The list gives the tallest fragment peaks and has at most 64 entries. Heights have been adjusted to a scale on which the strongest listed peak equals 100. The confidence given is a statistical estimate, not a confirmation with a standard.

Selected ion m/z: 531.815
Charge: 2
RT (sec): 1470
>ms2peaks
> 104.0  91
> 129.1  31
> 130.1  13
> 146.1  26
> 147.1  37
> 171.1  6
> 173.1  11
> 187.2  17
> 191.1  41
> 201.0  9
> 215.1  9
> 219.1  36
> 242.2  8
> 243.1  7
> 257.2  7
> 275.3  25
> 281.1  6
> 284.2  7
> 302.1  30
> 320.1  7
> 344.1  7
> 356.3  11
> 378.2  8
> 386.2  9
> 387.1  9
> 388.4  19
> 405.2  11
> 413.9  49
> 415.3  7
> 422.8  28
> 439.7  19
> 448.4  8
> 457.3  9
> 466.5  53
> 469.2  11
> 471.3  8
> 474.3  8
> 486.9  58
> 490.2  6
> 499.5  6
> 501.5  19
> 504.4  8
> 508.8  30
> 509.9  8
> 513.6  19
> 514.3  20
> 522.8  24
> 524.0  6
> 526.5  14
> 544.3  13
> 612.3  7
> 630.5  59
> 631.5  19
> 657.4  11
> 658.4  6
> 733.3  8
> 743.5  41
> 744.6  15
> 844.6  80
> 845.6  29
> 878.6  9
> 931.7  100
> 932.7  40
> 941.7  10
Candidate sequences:
- MSTIELLKK | 99%
Modified residues: none
Chemical formula: C47H87N11O14S
Bond coverage: 8 of 8
Neutral mass: 1061.615 Da
Stretches of unproven order: none
Ion assignments: 931.7 y8; 844.6 y7; 630.5 y5; 466.5 y8(2+); 743.5 y6; 191.1 a2; 932.7 y8+i; 147.1 y1; 219.1 b2; 129.1 y1-18; 302.1 b3-18; 845.6 y7+i; 422.8 y7(2+); 275.3 y2; 522.8 parent-18(2+); 501.5 y4; 631.5 y5+i; 388.4 y3; 744.6 y6+i; 544.3 b5-18; 657.4 b6-18; 201.0 b2-18; 257.2 y2-18; 415.3 b4-18; 320.1 b3; 658.4 b6-18+i

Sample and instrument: Experimental condition: organism: Ruminiclostridium cellulolyticum + Desulfovibrio vulgaris + Methanospirillum hungatei + Methanosaeta concilii; strain: H10 + Hildenborough + JF-1 + GP6; material: cells (quad-culture cell pellet); medium: modified VM medium with 10 g/L cellulose. The digestion used trypsin. Fragmentation was carried out by HCD, with LTQ Orbitrap Elite as the instrument. Fragments were measured at unit resolution, so match them within 0.5 m/z.